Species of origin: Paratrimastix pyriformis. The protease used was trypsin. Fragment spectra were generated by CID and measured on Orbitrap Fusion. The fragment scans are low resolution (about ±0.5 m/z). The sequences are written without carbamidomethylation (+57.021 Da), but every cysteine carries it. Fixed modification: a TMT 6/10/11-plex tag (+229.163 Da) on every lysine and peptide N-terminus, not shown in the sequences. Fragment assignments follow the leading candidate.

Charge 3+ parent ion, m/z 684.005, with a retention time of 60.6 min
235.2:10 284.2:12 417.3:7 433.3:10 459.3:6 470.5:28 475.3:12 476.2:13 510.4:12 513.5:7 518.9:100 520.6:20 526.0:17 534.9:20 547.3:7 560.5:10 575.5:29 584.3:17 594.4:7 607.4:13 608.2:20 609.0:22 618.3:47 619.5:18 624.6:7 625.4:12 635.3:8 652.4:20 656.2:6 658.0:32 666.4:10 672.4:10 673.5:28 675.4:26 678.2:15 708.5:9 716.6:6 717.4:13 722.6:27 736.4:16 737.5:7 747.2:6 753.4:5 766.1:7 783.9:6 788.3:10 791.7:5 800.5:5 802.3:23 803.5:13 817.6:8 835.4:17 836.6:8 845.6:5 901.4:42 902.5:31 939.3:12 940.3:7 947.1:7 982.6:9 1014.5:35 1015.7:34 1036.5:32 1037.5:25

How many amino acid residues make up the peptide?
Its length is 17 residues.

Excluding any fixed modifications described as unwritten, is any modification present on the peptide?
The answer is no.

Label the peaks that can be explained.
417.3 [y(4)]; 802.3 [y(7) +EQQ]; 470.5 [y(8)^2 +H]; 1036.5 [y(9) +P]; 518.9 [y(9)^2]; 575.5 [y(10)^2 +L]; 845.6 [y(16)^2]; 476.2 [b(2) +MD]; 547.3 [b(3) +A]; 618.3 [b(4) +A]; 901.4 [b(7) +PGE]; 1014.5 [b(8) +L]; 753.4 [b(12)^2]; 817.6 [b(13)^2 +Q]; 656.2 [y(6)-NH3]; 678.2 [prec-H2O^3]; 803.5 [y(7) iso1]; 1037.5 [y(9) iso1]

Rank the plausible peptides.
MDAAPGELPHEQQGQGR
Match confidence: 99%
Could also be: nothing close

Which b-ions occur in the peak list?
b2, b3, b4, b7, b8, b12 and b13.